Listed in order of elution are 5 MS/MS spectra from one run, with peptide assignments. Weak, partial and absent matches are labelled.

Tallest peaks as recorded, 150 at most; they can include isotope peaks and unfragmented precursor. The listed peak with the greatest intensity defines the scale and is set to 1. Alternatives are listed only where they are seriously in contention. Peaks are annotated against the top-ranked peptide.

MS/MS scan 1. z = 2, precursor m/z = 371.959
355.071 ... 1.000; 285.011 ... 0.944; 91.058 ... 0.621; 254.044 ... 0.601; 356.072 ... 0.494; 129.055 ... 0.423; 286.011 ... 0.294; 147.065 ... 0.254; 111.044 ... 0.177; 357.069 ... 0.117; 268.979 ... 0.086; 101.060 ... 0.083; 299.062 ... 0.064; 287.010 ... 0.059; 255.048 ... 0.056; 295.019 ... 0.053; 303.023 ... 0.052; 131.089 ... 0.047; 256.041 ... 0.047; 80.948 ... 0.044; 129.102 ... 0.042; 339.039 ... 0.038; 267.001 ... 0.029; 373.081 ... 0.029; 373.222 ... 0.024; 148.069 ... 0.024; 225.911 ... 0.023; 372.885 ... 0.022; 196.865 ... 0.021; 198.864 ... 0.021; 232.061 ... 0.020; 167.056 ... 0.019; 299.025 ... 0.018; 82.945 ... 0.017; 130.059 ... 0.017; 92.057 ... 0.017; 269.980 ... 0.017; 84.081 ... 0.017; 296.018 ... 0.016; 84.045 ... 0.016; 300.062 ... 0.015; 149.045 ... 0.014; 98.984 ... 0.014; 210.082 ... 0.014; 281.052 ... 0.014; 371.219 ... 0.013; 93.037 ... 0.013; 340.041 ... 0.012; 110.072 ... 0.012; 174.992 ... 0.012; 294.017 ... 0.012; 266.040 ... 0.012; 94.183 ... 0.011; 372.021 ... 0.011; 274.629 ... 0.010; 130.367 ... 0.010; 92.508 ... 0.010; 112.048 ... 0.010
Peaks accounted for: -
Proposed peptides: not identified
Neutral mass: 741.903 Da

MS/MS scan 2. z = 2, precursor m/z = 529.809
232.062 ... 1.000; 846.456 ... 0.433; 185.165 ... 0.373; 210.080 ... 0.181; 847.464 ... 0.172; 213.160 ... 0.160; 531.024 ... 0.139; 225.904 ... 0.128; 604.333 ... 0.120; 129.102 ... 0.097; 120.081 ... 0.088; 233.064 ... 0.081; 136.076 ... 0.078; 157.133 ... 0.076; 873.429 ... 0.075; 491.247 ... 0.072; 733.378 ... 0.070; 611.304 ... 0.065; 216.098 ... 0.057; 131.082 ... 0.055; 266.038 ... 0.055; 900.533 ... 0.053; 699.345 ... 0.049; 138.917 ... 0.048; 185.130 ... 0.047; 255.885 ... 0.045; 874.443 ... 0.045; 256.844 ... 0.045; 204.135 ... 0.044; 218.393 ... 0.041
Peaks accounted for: y(4) 491.247 | y(5) 604.333 | y(6) 733.378 | y(7) 846.456 | b(2) 213.160 | y(1)-H2O 129.102 | a(2) 185.165 | y(7)+i 847.464
Proposed peptides:
* IVLELNTEK (0.90)
Modified residues: none
Neutral mass: 1057.603 Da
Residues whose order the peaks leave open: I1-V2, N6-K9

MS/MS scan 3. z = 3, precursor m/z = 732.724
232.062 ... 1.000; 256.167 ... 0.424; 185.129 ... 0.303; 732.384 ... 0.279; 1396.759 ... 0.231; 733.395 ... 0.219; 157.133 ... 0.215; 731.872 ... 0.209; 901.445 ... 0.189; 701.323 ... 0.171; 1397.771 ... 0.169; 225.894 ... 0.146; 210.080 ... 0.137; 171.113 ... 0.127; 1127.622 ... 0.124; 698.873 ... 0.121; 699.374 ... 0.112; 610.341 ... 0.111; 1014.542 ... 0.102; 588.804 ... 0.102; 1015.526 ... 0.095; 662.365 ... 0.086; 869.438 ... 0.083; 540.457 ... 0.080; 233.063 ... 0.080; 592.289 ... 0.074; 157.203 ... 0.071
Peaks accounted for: y(7) 701.323 | y(9) 901.445 | y(10) 1014.542 | y(11) 1127.622 | y(14)^2 698.873 | b(2) 185.129 | b(3) 256.167 | b(14) 1396.759 | y(17)-NH3^2 869.438 | a(2) 157.133 | int(AV) 171.113 | y(14)^2+i 699.374 | b(14)+i 1397.771
Proposed peptides:
* ALAVSQETPTAILTVGTHDSGK (0.90)
Modified residues: none
Neutral mass: 2195.150 Da
Residues whose order the peaks leave open: A1-L2, V4-T8, P9-A11, G16-K22

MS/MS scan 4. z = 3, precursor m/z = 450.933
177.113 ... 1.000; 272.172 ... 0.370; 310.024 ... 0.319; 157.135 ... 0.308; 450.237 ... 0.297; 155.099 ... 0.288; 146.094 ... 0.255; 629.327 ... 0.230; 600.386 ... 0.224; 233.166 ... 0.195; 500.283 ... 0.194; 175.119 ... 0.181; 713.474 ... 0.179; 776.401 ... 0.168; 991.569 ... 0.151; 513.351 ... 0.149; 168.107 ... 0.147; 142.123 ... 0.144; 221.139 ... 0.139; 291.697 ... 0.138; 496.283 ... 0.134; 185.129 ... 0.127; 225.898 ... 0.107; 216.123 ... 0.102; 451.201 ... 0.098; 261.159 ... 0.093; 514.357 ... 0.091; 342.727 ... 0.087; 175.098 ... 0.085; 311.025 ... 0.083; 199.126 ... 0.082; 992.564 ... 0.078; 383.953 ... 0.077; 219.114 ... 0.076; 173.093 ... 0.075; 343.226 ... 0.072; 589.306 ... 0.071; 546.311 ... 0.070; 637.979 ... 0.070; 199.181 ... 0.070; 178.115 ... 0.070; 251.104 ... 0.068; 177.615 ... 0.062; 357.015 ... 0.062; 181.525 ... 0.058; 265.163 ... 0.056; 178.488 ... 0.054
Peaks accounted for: y(1) 175.119 | y(4) 513.351 | y(5) 600.386 | y(6) 713.474 | y(8) 991.569 | y(8)^2 496.283 | b(2) 261.159 | a(2) 233.166 | y(4)+i 514.357 | y(8)+i 992.564
Proposed peptides:
* LFVDYLSPLKR (0.90)
Modified residues: none
Neutral mass: 1349.777 Da
Residues whose order the peaks leave open: L1-F2, D4-Y5, P8-K10

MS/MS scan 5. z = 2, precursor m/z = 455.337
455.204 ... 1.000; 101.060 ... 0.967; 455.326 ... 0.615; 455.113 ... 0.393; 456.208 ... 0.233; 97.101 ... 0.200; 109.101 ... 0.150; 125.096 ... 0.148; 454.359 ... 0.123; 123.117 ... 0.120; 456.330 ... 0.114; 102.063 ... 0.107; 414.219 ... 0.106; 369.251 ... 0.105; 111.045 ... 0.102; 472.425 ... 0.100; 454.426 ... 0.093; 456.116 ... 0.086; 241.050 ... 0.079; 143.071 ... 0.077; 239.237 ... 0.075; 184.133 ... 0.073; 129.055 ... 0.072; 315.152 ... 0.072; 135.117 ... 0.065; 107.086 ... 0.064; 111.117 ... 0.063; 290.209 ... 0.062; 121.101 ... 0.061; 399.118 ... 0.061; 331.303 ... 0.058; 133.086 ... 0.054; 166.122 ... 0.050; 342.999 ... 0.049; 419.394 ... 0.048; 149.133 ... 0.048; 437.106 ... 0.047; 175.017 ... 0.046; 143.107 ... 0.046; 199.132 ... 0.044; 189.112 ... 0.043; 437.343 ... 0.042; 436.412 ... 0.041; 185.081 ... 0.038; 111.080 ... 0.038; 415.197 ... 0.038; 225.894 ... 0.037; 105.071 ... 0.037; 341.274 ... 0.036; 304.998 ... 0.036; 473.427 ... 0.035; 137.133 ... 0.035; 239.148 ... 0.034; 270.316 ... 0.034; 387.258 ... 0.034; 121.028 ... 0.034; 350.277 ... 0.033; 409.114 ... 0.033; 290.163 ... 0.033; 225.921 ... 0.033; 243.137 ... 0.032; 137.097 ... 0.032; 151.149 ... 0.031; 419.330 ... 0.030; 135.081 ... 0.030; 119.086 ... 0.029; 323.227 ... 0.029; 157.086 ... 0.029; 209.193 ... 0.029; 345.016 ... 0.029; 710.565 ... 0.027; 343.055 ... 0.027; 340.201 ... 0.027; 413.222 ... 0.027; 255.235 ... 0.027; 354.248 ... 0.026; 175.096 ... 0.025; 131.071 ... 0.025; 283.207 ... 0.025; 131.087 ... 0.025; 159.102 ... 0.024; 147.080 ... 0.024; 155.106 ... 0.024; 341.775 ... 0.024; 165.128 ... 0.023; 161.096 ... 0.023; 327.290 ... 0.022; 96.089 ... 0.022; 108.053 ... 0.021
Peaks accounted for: -
Proposed peptides: no reliable match
Neutral mass: 908.659 Da

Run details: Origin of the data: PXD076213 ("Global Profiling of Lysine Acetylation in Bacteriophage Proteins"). Proteolysis was carried out with trypsin. Fragmentation by HCD; spectra measured on Q Exactive HF.